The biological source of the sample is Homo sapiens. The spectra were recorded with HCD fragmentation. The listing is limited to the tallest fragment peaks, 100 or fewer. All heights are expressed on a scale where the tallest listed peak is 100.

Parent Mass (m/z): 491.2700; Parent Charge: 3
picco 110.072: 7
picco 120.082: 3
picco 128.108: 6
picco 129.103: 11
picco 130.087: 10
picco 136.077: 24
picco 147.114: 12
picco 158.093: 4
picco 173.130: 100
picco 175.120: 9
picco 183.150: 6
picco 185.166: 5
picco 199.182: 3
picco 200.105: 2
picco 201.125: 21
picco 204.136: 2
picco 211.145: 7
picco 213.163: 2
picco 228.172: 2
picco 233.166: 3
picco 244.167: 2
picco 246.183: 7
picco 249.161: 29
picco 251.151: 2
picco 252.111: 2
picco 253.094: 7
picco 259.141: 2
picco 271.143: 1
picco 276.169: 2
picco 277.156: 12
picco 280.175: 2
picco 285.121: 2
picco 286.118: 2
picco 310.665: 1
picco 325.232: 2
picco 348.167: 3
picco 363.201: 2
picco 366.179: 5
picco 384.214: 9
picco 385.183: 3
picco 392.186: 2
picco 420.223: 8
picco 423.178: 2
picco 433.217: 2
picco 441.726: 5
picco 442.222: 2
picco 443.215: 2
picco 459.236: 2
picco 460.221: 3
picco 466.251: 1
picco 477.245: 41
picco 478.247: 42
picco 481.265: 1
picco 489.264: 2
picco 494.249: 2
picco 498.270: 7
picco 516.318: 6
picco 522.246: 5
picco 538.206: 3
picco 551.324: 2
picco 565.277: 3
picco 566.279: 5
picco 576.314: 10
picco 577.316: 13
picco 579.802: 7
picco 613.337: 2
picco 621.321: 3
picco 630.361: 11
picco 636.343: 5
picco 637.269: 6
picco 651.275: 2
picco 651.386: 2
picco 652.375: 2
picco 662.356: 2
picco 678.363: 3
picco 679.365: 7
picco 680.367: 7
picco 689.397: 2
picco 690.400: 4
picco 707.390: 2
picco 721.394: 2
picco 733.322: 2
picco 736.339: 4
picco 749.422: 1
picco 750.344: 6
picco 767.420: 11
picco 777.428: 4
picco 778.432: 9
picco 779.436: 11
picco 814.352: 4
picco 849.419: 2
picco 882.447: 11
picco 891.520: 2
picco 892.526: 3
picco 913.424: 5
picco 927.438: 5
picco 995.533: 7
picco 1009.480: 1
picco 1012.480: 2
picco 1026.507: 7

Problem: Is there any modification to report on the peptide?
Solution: Negative.

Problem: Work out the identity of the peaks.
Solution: 147.11 -> y1; 246.18 -> y2; 173.13 -> y3++; 516.32 -> y5; 630.36 -> y6; 767.42 -> y7; 384.21 -> y7++; 882.45 -> y8; 441.73 -> y8++; 995.53 -> y9; 498.27 -> y9++; 579.80 -> y10++; 636.34 -> y11++; 201.13 -> b2; 129.10 -> y1-H2O; 130.09 -> y1-NH3; 228.17 -> y2-H2O; 613.34 -> y6-NH3; 433.22 -> y8-NH3++; 489.26 -> y9-H2O++; 271.14 -> int(GNV); 286.12 -> int(NGN); 366.18 -> int(LDH); 385.18 -> int(NGNV); 392.19 -> int(YLD); 423.18 -> int(HNGN); 110.07 -> immonium H; 136.08 -> immonium Y

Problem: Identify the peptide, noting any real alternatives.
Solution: SLLYLDHNGNVVK
Reliability: confident

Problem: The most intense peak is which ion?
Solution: The peak at m/z 173.130 is y3++: the last 3 residues (VVK), charge 2+.

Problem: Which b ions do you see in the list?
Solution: b2.